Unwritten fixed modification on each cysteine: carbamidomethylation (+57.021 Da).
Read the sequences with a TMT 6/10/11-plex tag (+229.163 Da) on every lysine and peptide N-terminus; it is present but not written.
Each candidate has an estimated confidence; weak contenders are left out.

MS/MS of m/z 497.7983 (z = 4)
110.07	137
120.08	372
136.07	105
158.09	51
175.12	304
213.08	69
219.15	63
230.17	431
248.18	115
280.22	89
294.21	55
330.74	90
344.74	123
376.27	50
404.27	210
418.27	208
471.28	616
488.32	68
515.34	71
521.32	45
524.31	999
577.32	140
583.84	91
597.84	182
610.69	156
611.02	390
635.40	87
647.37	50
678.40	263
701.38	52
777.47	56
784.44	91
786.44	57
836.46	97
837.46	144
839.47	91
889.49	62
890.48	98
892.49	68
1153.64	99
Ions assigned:
120.08	imm. F
136.07	imm. Y
158.09	y1-NH3
175.12	y1
213.08	internal PD
230.17	tag ion
294.21	b1²⁺
344.74	b2²⁺
418.27	b3²⁺
471.28	y5²⁺
515.34	y2-NH3
521.32	internal YK
524.31	b5²⁺
577.32	y7²⁺
597.84	b6²⁺
647.37	b7²⁺
678.40	y3-NH3
701.38	y9²⁺
777.47	y4-NH3
1153.64	y7
Candidates:
  KTFPDFVYKR [99%]
Modifications: only the fixed ones | Mass error: -11.2 ppm | Explained intensity: 66% | Protein match: Dihydropyrimidinase-related protein 4 (Dpysl4, O35098) | Protein positions: 472-481 | Taxon: Mus musculus | Observed mass: 1987.164 Da

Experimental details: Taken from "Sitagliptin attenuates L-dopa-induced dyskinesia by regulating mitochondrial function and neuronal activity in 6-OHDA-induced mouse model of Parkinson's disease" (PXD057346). Organism of origin: Mus musculus. Sample details: run type: fraction series; material: striatum; mixed conditions: vehicle + L-dopa and sitagliptin + L-dopa; fraction: fraction 09. Proteolytic enzyme: trypsin. Spectra from Orbitrap Exploris 240, fragmentation method HCD.